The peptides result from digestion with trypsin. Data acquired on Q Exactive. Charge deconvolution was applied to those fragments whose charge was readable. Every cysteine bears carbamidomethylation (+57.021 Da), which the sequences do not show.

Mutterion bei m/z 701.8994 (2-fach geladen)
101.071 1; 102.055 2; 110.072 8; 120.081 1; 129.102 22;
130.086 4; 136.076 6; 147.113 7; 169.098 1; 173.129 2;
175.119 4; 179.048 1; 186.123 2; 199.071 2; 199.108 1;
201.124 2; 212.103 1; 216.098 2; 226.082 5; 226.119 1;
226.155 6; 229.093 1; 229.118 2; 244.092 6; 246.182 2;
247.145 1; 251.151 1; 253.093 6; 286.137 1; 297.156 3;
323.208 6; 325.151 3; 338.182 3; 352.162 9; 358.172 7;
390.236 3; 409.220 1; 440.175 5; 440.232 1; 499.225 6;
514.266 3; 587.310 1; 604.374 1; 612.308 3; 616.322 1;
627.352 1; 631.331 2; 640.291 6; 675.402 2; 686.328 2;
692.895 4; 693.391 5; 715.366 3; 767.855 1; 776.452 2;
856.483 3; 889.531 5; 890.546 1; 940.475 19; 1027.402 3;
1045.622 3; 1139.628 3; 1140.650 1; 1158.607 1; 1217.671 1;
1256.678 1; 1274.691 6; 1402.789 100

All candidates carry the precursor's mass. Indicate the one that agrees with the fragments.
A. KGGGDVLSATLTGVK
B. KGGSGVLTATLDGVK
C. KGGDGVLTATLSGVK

The answer is C. Count the b and y ions that match: 10 for A, 6 for B and 15 for C.

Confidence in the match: 99%
Ions assigned: 129.102 y1-H2O, 130.086 y1-NH3, 147.113 y1, 169.098 b2-NH3, 186.123 b2, 226.119 b3-NH3, 246.182 y2, 358.172 b4, 390.236 y4, 514.266 b6, 604.374 y6, 627.352 b7, 675.402 y7, 692.895 precursor-H2O^2+, 693.391 precursor-NH3^2+, 776.452 y8, 889.531 y9, 1045.622 y11, 1217.671 y13, 1256.678 b14, 1274.691 y14, 1402.789 precursor